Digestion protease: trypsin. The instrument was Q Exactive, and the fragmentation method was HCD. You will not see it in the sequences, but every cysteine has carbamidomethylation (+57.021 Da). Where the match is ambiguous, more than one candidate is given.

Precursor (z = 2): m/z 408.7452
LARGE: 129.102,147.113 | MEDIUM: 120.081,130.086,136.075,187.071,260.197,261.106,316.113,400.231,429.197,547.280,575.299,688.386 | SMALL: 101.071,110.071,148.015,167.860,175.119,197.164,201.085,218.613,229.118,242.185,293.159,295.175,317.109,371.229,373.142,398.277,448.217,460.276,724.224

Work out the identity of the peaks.
129.102: y1-H2O, 130.086: y1-NH3, 147.113: y1, 242.185: b2, 260.197: y2, 316.113: internal DAE, 371.229: y3-H2O, 400.231: precursor-NH3^2, 429.197: internal LDAE, 460.276: y4, 575.299: y5, 688.386: y6

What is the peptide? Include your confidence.
KLDAEIK (near certain)

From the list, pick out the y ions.
y1, y2, y4, y5 and y6.

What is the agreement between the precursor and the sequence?
The m/z should be 408.7449 in theory, so the error is +0.7 ppm.

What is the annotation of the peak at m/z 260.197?
mz=260.197; ion=y2; description=the last 2 residues (IK), charge 1+